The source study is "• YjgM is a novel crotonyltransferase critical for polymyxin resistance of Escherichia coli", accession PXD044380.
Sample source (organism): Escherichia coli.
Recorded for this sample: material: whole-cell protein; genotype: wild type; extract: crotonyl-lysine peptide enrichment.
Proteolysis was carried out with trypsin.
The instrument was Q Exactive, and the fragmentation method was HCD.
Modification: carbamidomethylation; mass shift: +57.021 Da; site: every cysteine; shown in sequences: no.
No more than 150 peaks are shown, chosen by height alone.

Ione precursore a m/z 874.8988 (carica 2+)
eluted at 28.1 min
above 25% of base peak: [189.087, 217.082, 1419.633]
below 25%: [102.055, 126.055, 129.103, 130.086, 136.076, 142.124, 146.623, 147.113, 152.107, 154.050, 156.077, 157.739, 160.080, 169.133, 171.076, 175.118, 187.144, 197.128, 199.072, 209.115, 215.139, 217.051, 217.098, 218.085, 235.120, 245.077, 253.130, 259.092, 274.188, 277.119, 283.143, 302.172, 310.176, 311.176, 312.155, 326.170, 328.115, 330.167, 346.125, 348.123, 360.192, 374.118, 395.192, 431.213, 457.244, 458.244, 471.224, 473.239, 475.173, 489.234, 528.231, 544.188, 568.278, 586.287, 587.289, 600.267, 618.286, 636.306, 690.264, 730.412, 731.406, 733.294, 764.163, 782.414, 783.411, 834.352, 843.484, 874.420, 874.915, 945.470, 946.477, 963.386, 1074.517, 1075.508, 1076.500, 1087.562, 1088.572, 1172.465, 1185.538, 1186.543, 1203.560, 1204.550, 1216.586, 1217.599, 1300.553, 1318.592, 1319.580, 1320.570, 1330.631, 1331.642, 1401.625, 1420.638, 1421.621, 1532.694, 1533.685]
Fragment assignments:
102.055: Imm-E
129.103: y1-H2O+
130.086: y1-NH3+
136.076: Imm-Y
147.113: y1+
187.144: internal IT-CO
189.087: a2+
197.128: internal IT-H2O
199.072: b2-H2O+
215.139: internal IT
217.082: b2+
218.085: b2+ iso1
245.077: internal DE
259.092: internal EE
277.119: internal EF
302.172: a3+
310.176: y2+
312.155: b3-H2O+
326.170: internal K(+68.03)E
328.115: internal TDE-H2O
330.167: b3+
346.125: internal TDE
360.192: internal YK(+68.03)
374.118: internal DEE
431.213: b4+
457.244: y3+
458.244: y3+ iso1
471.224: internal EYK(+68.03)-H2O
473.239: y6++
489.234: internal EYK(+68.03)
528.231: b5-H2O+
568.278: y4-H2O+
586.287: y4+
587.289: y4+ iso1
636.306: internal YK(+68.03)EF
782.414: y5+
783.411: y5+ iso1
945.470: y6+
946.477: y6+ iso1
1074.517: y7+
1185.538: y8-H2O+
1186.543: y8-H2O+ iso1
1203.560: y8+
1318.592: y9+
1401.625: y10-H2O+
1419.633: y10+
1420.638: y10+ iso1
1421.621: b11-H2O+
Proposed sequence: SEITDEEYK(+68.03)EFYK [0.99]
Elemental formula: C80H113N15O29 | Calculated monoisotopic mass: 1747.7829 Da | Explained intensity: 75% | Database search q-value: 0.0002 | Measured neutral mass: 1747.783 Da